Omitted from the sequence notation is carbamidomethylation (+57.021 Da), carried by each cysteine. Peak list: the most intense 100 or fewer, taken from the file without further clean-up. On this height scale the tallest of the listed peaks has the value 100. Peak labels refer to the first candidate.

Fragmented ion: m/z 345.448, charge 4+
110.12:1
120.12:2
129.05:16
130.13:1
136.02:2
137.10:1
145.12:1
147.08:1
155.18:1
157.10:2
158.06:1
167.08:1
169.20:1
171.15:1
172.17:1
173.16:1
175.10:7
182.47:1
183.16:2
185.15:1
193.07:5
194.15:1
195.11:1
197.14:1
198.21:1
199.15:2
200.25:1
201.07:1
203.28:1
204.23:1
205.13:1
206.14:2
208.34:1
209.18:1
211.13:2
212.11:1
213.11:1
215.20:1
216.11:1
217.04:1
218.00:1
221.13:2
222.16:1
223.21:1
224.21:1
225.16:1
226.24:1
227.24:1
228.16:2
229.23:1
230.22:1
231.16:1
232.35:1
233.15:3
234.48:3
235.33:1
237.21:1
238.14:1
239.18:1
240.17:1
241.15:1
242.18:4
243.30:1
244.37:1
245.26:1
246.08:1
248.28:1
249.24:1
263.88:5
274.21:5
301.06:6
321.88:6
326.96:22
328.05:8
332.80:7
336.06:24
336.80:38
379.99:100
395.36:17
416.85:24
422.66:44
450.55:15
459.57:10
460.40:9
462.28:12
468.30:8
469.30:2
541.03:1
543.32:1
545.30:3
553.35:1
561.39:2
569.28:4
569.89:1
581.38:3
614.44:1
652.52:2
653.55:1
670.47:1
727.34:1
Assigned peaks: 175.10 (y1+), 274.21 (y2+), 206.14 (y3++), 468.30 (y4+), 581.38 (y5+), 326.96 (y6++), 395.36 (y7++), 459.57 (y8++), 569.28 (y10++), 379.99 (y10+++), 422.66 (y11+++), 242.18 (b2+), 462.28 (b4+), 469.30 (y4+ M+1)
Ranking:
1. LKGYQHAIGHVR, probability 0.99
Formula: C62H99N21O15 | Calculated monoisotopic mass: 1377.7630 Da | Backbone bonds with an ion: 10 of 11 | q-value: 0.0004 | Protein: Amidophosphoribosyltransferase (purF, P65831) | Position in protein: 72-83 | Taxon: Staphylococcus aureus | Observed mass: 1377.763 Da | Residues the ladder does not order: G3-Y4

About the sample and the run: The sample was sourced from Staphylococcus aureus subsp. aureus str. Newman. Glass-bead lysis, TCEP reduction, iodoacetamide alkylation, tryptic in-solution digest, C18 ZipTip desalting; nanoLC (20 cm C18, 180 min acetonitrile gradient) on Orbitrap Elite/Velos Pro, full scan at 60,000 resolution, top-20 CID MS/MS in ion trap. Sample conditions: strain: Newman; material: cells; medium: chemically defined medium without methionine; treatment: methionine addition after methionine deprivation; dose: 10 mM methionine. For digestion, trypsin was used. Low-resolution MS/MS; allow 0.5 m/z on fragment masses.